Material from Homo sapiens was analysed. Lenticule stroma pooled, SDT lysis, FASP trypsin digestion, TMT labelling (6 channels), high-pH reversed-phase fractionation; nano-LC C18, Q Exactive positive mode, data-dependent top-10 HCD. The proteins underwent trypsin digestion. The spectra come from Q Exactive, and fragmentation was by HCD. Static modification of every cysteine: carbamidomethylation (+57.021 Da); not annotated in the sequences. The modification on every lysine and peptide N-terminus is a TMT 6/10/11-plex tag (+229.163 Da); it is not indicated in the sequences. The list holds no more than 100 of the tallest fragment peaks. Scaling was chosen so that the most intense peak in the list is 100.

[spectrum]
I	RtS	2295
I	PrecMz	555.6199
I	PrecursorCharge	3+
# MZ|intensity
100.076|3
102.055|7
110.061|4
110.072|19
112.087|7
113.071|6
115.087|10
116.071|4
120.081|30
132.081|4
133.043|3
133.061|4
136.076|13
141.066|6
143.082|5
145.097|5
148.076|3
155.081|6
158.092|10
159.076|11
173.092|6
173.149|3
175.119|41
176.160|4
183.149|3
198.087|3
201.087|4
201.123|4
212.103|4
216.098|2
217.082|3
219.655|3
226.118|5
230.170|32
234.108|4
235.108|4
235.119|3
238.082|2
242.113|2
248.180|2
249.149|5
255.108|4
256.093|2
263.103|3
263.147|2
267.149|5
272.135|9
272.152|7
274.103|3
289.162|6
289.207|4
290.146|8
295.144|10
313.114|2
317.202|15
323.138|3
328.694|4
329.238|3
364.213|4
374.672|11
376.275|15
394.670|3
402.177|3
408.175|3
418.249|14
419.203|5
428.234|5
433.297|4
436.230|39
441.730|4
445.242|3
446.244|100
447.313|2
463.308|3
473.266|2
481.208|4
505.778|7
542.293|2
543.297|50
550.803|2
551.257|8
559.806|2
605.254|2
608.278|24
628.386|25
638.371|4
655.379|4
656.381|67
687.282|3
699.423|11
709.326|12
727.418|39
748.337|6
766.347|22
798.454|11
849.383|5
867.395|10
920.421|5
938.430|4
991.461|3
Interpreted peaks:
175.119 y1 +R
289.162 y2 +N
436.230 y3 +F
551.257 y4 +D
608.278 y5 +G
709.326 y6 +T
766.347 y7 +G
867.395 y8 +T
938.430 y9 +A
317.202 b1 +S
446.244 b2 +E
543.297 b3 +P
656.381 b4 +L
727.418 b5 +A
798.454 b6 +A
158.092 y1-NH3
272.135 y2-NH3
419.203 y3-NH3
748.337 y7-H2O
374.672 y7-H2O++
849.383 y8-H2O
920.421 y9-H2O
991.461 y10-H2O
428.234 b2-H2O
638.371 b4-H2O
289.207 a1
418.249 a2
628.386 a4
699.423 a5
115.087 internal-AA-CO
141.066 internal-TG-H2O
143.082 internal-AA
145.097 internal-AT-CO
155.081 internal-AT-H2O
159.076 internal-TG
173.092 internal-AT
198.087 internal-GTG-H2O
216.098 internal-GTG
235.108 internal-DF-CO
256.093 internal-TGD-H2O
263.103 internal-DF
274.103 internal-TGD
102.055 imm E
112.087 imm R-NH3
120.081 imm F
230.170 intact tag
Best match: SEPLAATGTGDFNR (high, 99%)
Modified residues: only the fixed ones
Molecular formula: C68[13C]4H114N19[15N]O25
Calculated mass: 1663.8369 Da
Bonds covered: 13 of 13
Taxon: Homo sapiens
Order taken from the database: none